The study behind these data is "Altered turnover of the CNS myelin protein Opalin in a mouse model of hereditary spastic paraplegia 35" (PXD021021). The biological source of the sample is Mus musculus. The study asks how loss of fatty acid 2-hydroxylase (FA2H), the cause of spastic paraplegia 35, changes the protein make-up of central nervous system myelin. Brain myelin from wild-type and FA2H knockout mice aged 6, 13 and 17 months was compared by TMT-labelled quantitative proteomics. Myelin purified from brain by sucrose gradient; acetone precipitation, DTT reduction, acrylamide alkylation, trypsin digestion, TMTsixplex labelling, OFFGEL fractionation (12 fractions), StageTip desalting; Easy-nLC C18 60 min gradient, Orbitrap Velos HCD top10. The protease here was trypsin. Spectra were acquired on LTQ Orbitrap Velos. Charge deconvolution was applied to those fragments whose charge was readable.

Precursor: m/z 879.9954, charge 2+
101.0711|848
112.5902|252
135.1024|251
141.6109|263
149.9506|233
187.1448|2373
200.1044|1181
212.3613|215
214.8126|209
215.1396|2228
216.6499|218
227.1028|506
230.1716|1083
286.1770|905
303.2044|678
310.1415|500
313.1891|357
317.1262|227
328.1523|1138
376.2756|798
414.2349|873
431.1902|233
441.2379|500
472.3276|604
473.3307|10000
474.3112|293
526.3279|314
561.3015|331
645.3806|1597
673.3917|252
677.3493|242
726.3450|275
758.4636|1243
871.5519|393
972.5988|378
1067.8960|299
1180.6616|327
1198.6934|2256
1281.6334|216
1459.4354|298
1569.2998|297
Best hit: TLAQFPETLLGDPK(tmt)
How sure: 99%
Not ruled out: -
Molecular formula: C78[13C]4H132N17[15N]O24
Theoretical neutral mass: 1757.9766 Da
Error: -0.2 ppm
Matched intensity: 83%
Backbone bonds with an ion: 10 of 13
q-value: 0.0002
Protein match: Potassium voltage-gated channel subfamily A member 2 (Kcna2, P63141)
Location: 50-63
Organism: Mus musculus
Precursor neutral mass: 1757.976 Da
Annotated peaks:
| m/z | ion |
|---|---|
| 101.0711 | Imm-Q |
| 187.1448 | a2 |
| 200.1044 | int(AQ) |
| 215.1396 | b2 |
| 227.1028 | int(PE) |
| 230.1716 | whole tag |
| 286.1770 | b3 |
| 310.1415 | int(PET-H2O) |
| 313.1891 | int(LAQ) |
| 328.1523 | int(PET) |
| 376.2756 | y1 |
| 414.2349 | b4 |
| 441.2379 | int(PETL) |
| 473.3307 | y2 |
| 561.3015 | b5 |
| 645.3806 | y4 |
| 673.3917 | y10++ |
| 758.4636 | y5 |
| 871.5519 | y6 |
| 972.5988 | y7 |
| 1198.6934 | y9 |